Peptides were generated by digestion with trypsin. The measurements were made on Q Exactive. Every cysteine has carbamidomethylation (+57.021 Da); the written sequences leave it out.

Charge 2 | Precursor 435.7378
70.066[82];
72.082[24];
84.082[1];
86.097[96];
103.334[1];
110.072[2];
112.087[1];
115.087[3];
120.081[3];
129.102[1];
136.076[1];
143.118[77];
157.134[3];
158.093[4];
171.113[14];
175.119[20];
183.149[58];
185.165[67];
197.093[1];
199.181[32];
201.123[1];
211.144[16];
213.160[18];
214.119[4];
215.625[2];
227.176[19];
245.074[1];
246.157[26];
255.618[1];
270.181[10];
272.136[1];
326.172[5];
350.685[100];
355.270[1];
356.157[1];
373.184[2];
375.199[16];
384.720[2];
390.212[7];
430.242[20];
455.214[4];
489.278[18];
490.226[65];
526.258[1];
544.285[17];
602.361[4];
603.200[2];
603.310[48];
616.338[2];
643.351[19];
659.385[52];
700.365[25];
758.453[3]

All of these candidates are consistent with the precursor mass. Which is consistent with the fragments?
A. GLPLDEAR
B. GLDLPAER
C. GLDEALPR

GLPLDEAR, labeled A. Matches among the b and y ions: 8 for A, 5 for B and 4 for C.

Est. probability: 0.99
Peaks accounted for: 350.685 [y6²⁺], 86.097 [imm L/I], 70.066 [imm P], 143.118 [a2], 490.226 [y4], 183.149 [internal-LP-CO], 603.310 [y5], 246.157 [y2], 700.365 [y6], 175.119 [y1], 211.144 [internal-LP], 375.199 [y3], 171.113 [b2], 326.172 [internal-PLD], 158.093 [y1-NH3], 455.214 [internal-PLDE], 112.087 [imm R-NH3]
Likely also present: LVGIVTNR, 2+, precursor 436.27. Ions: 213.160 [b2], 270.181 [b3], 390.212 [y3], 489.278 [y4], 602.361 [y5], 659.385 [y6], 758.453 [y7]